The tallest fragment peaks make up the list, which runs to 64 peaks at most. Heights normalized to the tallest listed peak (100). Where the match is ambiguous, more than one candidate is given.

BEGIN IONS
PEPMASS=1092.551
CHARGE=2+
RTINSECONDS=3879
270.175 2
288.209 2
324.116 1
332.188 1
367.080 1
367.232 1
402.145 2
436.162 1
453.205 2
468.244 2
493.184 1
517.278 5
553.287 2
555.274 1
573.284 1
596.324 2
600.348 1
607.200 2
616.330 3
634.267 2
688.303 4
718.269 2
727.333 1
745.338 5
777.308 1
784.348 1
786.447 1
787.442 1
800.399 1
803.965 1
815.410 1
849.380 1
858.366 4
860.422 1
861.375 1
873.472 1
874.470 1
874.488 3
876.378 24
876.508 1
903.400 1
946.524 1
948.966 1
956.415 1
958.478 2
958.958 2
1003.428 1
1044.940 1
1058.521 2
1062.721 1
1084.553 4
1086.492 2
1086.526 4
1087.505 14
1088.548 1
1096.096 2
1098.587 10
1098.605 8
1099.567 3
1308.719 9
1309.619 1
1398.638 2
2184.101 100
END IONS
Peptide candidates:
- GVITDSDGMPLPGASVAVQGGQK | 90%
Theoretical neutral mass: 2183.0892 Da | Explained intensity: 30% | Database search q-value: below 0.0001 | Observed mass: 2183.087 Da | Order not shown by the fragments: G1-I3, T4-S6, P10-L11, P12-A14, V16-A17, Q19-G20, G21-K23
Matched peaks: y3 (332.188) | y5 (517.278) | y6 (616.330) | y8 (786.447) | y9 (873.472) | y12 (1098.587) | y14 (1308.719) | b3 (270.175) | b6 (573.284) | b7 (688.303) | b8 (745.338) | b9 (876.378) | b11 (1086.526) | b15 (1398.638) | y20-H2O²⁺ (948.966) | b5-H2O (468.244) | b6-H2O (555.274) | b8-H2O (727.333) | b9-H2O (858.366)

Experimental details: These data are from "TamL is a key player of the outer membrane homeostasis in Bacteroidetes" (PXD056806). The analysed material came from Flavobacterium johnsoniae. Sample details: medium: CYE medium. Digestion enzyme: trypsin. MS instrument: timsTOF Pro.